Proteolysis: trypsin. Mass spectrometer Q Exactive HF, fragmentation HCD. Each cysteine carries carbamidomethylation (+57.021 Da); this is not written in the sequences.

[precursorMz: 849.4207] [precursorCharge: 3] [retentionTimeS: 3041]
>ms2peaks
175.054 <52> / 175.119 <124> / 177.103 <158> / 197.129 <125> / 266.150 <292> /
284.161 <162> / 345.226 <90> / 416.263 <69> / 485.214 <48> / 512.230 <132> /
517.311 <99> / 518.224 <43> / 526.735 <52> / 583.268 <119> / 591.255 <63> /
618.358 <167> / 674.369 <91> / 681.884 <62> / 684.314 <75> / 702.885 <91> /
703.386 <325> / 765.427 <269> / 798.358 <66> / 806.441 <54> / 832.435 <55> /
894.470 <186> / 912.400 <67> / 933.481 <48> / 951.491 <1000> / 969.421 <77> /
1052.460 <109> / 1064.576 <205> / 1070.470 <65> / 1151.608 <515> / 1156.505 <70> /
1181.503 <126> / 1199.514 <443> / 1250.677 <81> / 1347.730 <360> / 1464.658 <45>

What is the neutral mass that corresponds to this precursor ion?
Neutral mass = 3 × (m/z − 1.00728) = 2545.240 Da.

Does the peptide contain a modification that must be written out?
Yes. Modification(s): carbamylation on the N-terminus.

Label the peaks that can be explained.
mz,ion
175.119,y1
345.226,y3
416.263,y4
517.311,y5
618.358,y6
765.427,y7
894.470,y8
951.491,y9
1064.576,y10
1151.608,y11
1250.677,y12
1347.730,y13
674.369,y13 2+
175.054,b1
512.230,b4
583.268,b5
684.314,b6
798.358,b7
912.400,b8
969.421,b9
485.214,b9 2+
1070.470,b10
1199.514,b11
933.481,y9-H2O
1052.460,b10-H2O
526.735,b10-H2O 2+
1181.503,b11-H2O
591.255,b11-H2O 2+
1464.658,b14-H2O
197.129,internal PV
266.150,internal PVS-H2O
284.161,internal PVS

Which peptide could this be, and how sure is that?
[Carbamyl]-MTVHATNNGTEPVSIGEFTTAGIR (85%)